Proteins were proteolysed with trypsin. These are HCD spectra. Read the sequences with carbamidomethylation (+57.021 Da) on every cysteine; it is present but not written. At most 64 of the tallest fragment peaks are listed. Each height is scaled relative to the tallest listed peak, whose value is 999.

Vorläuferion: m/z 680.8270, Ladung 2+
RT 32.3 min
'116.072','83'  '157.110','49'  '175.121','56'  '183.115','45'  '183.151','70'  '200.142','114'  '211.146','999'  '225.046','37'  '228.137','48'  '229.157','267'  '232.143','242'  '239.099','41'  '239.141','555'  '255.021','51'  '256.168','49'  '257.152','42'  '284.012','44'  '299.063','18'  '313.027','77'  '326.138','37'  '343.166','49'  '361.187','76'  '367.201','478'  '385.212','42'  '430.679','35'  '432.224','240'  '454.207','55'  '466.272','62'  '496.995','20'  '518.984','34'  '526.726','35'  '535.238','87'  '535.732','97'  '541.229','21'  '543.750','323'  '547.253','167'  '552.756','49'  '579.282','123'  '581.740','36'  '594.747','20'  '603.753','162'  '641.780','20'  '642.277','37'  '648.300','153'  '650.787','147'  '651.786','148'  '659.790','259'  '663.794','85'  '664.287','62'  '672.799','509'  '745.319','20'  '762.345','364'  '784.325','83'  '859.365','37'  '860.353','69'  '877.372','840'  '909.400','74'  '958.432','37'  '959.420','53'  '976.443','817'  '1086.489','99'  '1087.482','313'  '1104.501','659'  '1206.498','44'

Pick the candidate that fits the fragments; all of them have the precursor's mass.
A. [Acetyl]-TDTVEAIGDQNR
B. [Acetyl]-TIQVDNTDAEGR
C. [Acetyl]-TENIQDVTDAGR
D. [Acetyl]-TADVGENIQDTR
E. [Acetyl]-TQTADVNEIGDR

Option B.

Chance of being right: 99%
Peaks accounted for: {"a1": 116.07, "y1-H2O": 157.11, "y1": 175.12, "internal QV-CO": 200.14, "internal QV": 228.14, "a2": 229.16, "y2": 232.14, "b2-H2O": 239.14, "b2": 257.15, "internal QVD": 343.17, "y3": 361.19, "b3-H2O": 367.20, "b3": 385.21, "y8-NH3^2": 430.68, "y4": 432.22, "b4-H2O": 466.27, "y10-H2O^2": 543.75, "y5": 547.25, "y10^2": 552.76, "y6": 648.30, "y7-NH3": 745.32, "y7": 762.35, "y8-H2O": 859.37, "y8-NH3": 860.35, "y8": 877.37, "y9-H2O": 958.43, "y9-NH3": 959.42, "y9": 976.44, "y10-H2O": 1086.49, "y10-NH3": 1087.48, "y10": 1104.50}